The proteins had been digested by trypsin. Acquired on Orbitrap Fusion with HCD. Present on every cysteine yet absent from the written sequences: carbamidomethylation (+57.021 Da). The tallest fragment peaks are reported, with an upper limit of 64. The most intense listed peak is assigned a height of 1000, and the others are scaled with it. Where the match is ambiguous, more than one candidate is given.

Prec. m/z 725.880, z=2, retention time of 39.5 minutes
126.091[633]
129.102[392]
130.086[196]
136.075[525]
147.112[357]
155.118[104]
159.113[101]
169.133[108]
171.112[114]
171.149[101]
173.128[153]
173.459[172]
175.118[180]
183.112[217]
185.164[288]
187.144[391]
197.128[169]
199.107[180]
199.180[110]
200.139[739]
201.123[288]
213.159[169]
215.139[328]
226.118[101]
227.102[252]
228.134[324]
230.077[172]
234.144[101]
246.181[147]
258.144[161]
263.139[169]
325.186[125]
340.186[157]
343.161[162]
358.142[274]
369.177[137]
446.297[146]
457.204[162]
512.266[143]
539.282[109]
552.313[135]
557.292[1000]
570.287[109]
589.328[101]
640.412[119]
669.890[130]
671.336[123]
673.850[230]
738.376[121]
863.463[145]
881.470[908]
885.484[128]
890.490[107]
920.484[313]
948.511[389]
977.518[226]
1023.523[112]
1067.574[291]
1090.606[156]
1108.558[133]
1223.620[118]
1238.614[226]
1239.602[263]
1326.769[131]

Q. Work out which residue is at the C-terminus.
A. It is lysine (K).

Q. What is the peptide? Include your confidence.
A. NIDNIPLNPPSEK
Assignment confidence: confident, 99%
Other possibilities: n/a

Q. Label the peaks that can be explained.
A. y5 (557.292), y8 (881.470), a2 (200.139), y1-H2O (129.102), y1 (147.112), b2 (228.134), y1-NH3 (130.086), b3 (343.161), b4 (457.204), y2-H2O (258.144), y8-H2O (863.463), internal NIP (325.186), y6 (671.336), y11 (1223.620), y5-H2O (539.282), b5 (570.287)

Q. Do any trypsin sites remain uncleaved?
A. No missed sites.

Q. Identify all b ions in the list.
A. b2, b3, b4 and b5.

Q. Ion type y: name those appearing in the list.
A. y1, y5, y6, y8 and y11.

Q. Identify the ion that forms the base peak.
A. The ion observed at m/z 557.292 is y5. It represents the last 5 residues (PPSEK), charge 1+.